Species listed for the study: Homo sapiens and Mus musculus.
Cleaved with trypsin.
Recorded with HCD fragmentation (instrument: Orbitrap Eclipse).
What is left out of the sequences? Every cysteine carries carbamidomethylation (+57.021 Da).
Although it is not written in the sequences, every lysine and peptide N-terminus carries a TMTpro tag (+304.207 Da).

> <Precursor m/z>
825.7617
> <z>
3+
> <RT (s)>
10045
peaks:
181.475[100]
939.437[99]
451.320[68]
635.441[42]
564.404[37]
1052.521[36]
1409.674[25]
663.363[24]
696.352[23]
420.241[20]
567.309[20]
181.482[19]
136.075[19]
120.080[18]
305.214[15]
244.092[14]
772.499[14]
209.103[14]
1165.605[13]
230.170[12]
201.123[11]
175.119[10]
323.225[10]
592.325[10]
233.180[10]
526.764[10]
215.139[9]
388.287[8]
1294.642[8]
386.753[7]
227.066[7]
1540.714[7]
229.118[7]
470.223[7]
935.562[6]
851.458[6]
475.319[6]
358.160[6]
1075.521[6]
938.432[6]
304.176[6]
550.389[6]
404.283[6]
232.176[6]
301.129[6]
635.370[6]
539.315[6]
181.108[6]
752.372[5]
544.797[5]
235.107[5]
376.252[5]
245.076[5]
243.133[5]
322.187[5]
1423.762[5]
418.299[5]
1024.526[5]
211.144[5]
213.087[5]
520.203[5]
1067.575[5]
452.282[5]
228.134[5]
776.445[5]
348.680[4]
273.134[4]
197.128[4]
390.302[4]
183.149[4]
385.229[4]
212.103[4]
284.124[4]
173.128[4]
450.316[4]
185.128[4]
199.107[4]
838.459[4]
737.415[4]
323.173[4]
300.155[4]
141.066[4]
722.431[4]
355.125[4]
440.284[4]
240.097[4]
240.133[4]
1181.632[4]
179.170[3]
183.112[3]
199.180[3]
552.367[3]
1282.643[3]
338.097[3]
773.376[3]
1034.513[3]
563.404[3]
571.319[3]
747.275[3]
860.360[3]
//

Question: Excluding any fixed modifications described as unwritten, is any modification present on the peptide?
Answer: Modifications to report: none.

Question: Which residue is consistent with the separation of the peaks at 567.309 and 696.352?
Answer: Observed 129.043, residue mass 129.043, matched to glutamate (E).

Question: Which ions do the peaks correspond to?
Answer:
m/z 451.320: y1 +K
m/z 564.404: y2 +I
m/z 635.441: y3 +A
m/z 772.499: y4 +H
m/z 386.753: y4 2+
m/z 935.562: y5 +Y
m/z 1181.632: y7 +DM
m/z 1423.762: y9 +LE
m/z 420.241: b1 +D
m/z 567.309: b2 +F
m/z 696.352: b3 +E
m/z 939.437: b5 +QD
m/z 1052.521: b6 +I
m/z 1165.605: b7 +L
m/z 1294.642: b8 +E
m/z 1409.674: b9 +D
m/z 1540.714: b10 +M
m/z 1034.513: b6-H2O
m/z 539.315: a2
m/z 1024.526: a6
m/z 181.108: internal HA-CO
m/z 185.128: internal AI
m/z 201.123: internal DI-CO
m/z 209.103: internal HA
m/z 215.139: internal LE-CO
m/z 227.066: internal ED-H2O
m/z 229.118: internal DI
m/z 243.133: internal LE
m/z 244.092: internal QD
m/z 245.076: internal ED
m/z 273.134: internal YH-CO
m/z 301.129: internal YH
m/z 322.187: internal HAI
m/z 358.160: internal LED
m/z 520.203: internal FEQD
m/z 120.080: F immonium
m/z 136.075: Y immonium
m/z 305.214: tag ion

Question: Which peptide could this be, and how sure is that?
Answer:
* DFEQDILEDMYHAIK (confidence 99%)

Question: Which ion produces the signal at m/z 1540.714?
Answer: The peak at m/z 1540.714 belongs to b10, i.e. the first 10 residues (DFEQDILEDM), charge 1+.

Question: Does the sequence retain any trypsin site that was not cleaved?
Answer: No, none.

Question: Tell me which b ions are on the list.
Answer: b1, b2, b3, b5, b6, b7, b8, b9 and b10.